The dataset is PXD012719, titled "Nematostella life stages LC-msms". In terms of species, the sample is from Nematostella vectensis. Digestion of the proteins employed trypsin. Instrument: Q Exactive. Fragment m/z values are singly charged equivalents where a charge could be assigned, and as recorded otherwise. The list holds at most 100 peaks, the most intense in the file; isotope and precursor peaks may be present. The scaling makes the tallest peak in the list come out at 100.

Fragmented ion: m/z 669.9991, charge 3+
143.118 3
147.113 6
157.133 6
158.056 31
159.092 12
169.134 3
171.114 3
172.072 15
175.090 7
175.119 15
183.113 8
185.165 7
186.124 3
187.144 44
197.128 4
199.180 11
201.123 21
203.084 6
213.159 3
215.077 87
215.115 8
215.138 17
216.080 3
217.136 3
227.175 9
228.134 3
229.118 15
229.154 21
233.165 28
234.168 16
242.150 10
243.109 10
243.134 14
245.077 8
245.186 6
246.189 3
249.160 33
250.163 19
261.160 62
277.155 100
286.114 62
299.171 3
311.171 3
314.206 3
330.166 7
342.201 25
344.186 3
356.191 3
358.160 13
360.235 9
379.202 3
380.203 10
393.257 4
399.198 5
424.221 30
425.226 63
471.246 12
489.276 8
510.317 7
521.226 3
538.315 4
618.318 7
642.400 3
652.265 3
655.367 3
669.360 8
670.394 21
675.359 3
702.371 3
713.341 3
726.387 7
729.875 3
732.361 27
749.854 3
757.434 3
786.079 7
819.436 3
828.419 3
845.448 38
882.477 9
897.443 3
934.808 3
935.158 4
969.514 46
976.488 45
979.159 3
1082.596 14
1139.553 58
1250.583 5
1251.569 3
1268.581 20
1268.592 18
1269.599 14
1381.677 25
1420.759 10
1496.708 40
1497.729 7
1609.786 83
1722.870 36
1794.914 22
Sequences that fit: {"(carb)-GGGAILDIEYMLNEEGKR": "highly likely"}
Modifications: carbamylation on the N-terminus
Elemental formula: C85H138N24O30S
Calculated monoisotopic mass: 2006.9731 Da
Source protein: Saccharopine dehydrogenase [NAD(+), L-lysine-forming] (NEMVEDRAFT_v1g165768, A7S2W5)
Organism: Nematostella vectensis
Order not fixed by the main ion series: G1-G2, G16-K17
Peak identities:
b2+ 158.06
y1+ 175.12
internal GK 186.12
internal IL-CO 199.18
internal LD-CO 201.12
b3+ 215.08
internal IE-CO 215.14
b3+ M+1 216.08
internal IL 227.18
internal LN 228.13
internal LD 229.12
internal GAI 242.15
internal IE 243.13
b4+ 286.11
internal GGAI 299.17
internal ILD 342.20
internal DIE 358.16
y3+ 360.24
b5+ 399.20
internal LDIE 471.25
y4+ 489.28
internal DIEY 521.23
y5+ 618.32
y6+ 732.36
y7-NH3+ 828.42
y7+ 845.45
y8+ 976.49
y9+ 1139.55
y10-H2O+ 1250.58
y10-NH3+ 1251.57
y10+ 1268.59
y10+ M+1 1269.60
y11+ 1381.68
y12+ 1496.71
y13+ 1609.79
y14+ 1722.87